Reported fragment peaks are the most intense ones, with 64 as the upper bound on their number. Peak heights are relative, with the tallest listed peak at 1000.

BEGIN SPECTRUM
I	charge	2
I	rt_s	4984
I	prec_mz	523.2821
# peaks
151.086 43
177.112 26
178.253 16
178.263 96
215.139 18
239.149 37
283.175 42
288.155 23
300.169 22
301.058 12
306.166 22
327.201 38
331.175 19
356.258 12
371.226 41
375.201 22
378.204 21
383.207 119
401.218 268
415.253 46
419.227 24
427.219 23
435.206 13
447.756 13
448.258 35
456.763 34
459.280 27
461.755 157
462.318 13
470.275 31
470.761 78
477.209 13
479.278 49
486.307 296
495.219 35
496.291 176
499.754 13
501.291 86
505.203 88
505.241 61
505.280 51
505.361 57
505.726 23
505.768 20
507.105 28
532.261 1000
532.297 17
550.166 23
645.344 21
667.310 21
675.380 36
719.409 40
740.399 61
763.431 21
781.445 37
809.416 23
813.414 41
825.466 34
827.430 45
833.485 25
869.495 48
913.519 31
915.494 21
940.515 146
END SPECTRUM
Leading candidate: LTWLPESLS
P(correct): 99%
Chemical formula: C49H76N10O15
Monoisotopic mass: 1044.5492 Da
Explained intensity: 50%
Observed mass: 1044.550 Da
Stretches of unproven order: L1-T2
Interpreted peaks: 306.166 y3, 435.206 y4, 532.261 y5, 645.344 y6, 215.139 b2, 401.218 b3, 740.399 b6, 827.430 b7, 940.515 b8, 288.155 y3-H2O, 813.414 y7-H2O, 383.207 b3-H2O, 496.291 b4-H2O, 809.416 b7-H2O, 300.169 internal WL, 427.219 internal LPES

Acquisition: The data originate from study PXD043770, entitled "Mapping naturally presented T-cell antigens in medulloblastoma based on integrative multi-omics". The sample originates from Homo sapiens. Sample details: material: brain tumor tissue; clinical group: medulloblastoma; extract: HLA class I immunoprecipitation (W6/32). The peptides were not produced by a protease digestion step. Mass spectrometer Orbitrap Fusion Lumos, fragmentation CID.